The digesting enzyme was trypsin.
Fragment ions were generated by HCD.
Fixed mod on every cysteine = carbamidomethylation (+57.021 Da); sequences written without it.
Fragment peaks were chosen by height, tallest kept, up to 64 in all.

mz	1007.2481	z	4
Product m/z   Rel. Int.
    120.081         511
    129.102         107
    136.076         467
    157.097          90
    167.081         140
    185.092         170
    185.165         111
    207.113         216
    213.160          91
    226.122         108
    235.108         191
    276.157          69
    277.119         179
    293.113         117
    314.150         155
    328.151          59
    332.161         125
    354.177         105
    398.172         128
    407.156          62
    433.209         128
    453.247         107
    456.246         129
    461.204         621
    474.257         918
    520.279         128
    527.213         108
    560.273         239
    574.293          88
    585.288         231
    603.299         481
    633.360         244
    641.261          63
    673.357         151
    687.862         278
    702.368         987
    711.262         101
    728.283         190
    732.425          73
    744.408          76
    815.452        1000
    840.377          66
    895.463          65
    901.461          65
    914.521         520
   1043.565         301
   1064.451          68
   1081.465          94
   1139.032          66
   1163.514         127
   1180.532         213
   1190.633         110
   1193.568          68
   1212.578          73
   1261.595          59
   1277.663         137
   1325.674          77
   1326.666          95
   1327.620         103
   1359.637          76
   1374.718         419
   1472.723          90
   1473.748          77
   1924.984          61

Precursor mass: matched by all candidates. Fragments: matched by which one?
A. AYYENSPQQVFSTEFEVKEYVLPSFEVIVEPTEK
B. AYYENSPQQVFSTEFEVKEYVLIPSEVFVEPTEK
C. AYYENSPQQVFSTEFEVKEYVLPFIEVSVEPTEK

A. Count of matched b and y ions: 20 for A, 16 for B and 17 for C.

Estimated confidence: confident, 99%
Marked peaks: y2 at 276.157 | y4 at 474.257 | y5 at 603.299 | y6 at 702.368 | y7 at 815.452 | y8 at 914.521 | y9 at 1043.565 | y10 at 1190.633 | y11 at 1277.663 | y12 at 1374.718 | y12++ at 687.862 | y13++ at 744.408 | b2 at 235.108 | b3 at 398.172 | b4 at 527.213 | b5 at 641.261 | b6 at 728.283 | b9 at 1081.465 | b10 at 1180.532 | b19++ at 1139.032 | y1-H2O at 129.102 | y4-H2O at 456.246 | y5-H2O at 585.288 | b6-NH3 at 711.262 | b10-NH3 at 1163.514 | a2 at 207.113 | int(SP-CO) at 157.097 | int(SP-H2O) at 167.081 | int(SP) at 185.092 | int(VL-CO) at 185.165 | int(VL) at 213.160 | int(EF) at 277.119 | int(YE) at 293.113 | int(PSF-H2O) at 314.150 | int(EPT) at 328.151 | int(PSF) at 332.161 | int(PQQ) at 354.177 | int(YEN) at 407.156 | int(PQQV) at 453.247 | int(PSFE) at 461.204 | int(VKEY) at 520.279 | int(PSFEV) at 560.273 | int(PSFEVI) at 673.357 | imm(F) at 120.081 | imm(Y) at 136.076